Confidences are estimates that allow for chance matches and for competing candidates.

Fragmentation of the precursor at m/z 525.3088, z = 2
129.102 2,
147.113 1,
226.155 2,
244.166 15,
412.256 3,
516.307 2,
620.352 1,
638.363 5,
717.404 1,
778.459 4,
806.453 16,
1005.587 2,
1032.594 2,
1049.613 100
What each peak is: 147.11: y1, 244.17: y2, 412.26: y4, 638.36: b6, 806.45: b8, 129.10: y1-H2O, 226.16: y2-H2O, 620.35: b6-H2O, 717.40: b7-H2O, 778.46: a8, 516.31: precursor-H2O++, 1049.61: precursor
Candidate peptides: {"RVPSPTPAPK": 0.90}
Mods: none
Formula: C47H80N14O13
Calculated monoisotopic mass: 1048.6029 Da
Explained intensity: 98%
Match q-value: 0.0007
Protein match: Serine/arginine repetitive matrix protein 2 (SRRM2, Q9UQ35)
Location: 2578-2587
Taxon: Homo sapiens
Precursor neutral mass: 1048.603 Da
Residues whose order the peaks leave open: R1-T6, P7-A8

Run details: The sample originates from Homo sapiens. The study identifies interaction partners of the ER protein PDZD8 and of Protrudin (ZFYVE27) to characterise an ER–late endosome membrane contact site. Endogenous proteins were immunoprecipitated from crosslinked HCT116 cells with anti-PDZD8 or anti-Protrudin antibodies, or without antibody as control, in three biological replicates each, and analysed by label-free mass spectrometry. Recorded for this sample: strain: HCT116; material: cells; treatment: DSP crosslinking; extract: immunoprecipitation, on-bead tryptic digest. Digestion: trypsin. The data come from Q Exactive Plus. Note that fragments of known charge are reported as if singly charged.